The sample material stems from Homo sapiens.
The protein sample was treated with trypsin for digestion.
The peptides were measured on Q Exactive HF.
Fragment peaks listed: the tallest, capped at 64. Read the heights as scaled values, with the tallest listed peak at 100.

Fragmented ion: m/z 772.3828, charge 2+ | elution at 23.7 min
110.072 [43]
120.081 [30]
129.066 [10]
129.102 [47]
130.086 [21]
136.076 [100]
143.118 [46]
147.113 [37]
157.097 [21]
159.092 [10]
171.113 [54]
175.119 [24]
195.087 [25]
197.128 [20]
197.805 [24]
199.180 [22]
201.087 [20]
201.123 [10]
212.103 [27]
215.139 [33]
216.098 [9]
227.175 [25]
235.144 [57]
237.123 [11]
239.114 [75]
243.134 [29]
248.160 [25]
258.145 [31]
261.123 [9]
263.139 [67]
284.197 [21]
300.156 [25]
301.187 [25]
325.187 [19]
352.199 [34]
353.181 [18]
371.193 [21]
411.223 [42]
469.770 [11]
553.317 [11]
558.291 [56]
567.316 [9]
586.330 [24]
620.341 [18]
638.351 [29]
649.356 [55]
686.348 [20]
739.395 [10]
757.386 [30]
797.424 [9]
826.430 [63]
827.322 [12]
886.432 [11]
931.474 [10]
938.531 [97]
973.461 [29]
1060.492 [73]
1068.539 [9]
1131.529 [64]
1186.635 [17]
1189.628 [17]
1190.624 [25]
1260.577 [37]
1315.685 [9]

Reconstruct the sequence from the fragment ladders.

A precursor at m/z 772.3828 with charge 2+ means a neutral mass of 1542.751 Da.

y ladder as read from the C-terminus, with water plus a proton (19.018) as the base:
y1 147.113: +128.095 = K
y2 248.160: +101.047 = T
y3 411.223: +163.063 = Y
y4 558.291: +147.068 = F
y5 686.348: +128.057 = Q
y6 757.386: +71.038 = A
y7 886.432: +129.046 = E
y8 973.461: +87.029 = S
y9 1060.492: +87.031 = S
y10 1131.529: +71.037 = A
y11 1260.577: +129.048 = E
From the final y ion to the full peptide (MH+): 283.18 = residues left unassigned

b ladder, read from the N-terminal end, beginning with a proton (1.007):
b2 171.113: +170.106 = a gap (could be A + V, or G + L/I, in either order)
b3 284.197: +113.084 = L/I

These steps get as far as {170.106}LEASSEAQFYTK, leaving the gaps open. Leu and Ile weigh the same, so both are written L.

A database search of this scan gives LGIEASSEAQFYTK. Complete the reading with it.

- LG: calculated 170.106, observed 170.106
Whole peptide: calculated 1542.757 Da, measured 1542.751.

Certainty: 99%
Labelled peaks:
147.113,y1
248.160,y2
411.223,y3
558.291,y4
686.348,y5
757.386,y6
886.432,y7
973.461,y8
1060.492,y9
1131.529,y10
1260.577,y11
171.113,b2
284.197,b3
129.102,y1-H2O
130.086,y1-NH3
143.118,a2
300.156,int(GIE)
371.193,int(GIEA)
120.081,Imm-F
136.076,Imm-Y